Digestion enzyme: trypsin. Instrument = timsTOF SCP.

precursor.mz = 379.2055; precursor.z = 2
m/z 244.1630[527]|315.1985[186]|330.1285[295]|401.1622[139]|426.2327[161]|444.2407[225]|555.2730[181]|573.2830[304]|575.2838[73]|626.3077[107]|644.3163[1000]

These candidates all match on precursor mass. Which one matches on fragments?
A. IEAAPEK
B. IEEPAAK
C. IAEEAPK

C
Totals of matched b and y ions: 2 for A, 1 for B and 5 for C.

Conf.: secure, 99%
Peak labels: 244.1630 is y2, 315.1985 is y3, 444.2407 is y4, 573.2830 is y5, 644.3163 is y6, 426.2327 is y4-H2O, 555.2730 is y5-H2O, 626.3077 is y6-H2O, 330.1285 is internal-AEE, 401.1622 is internal-AEEA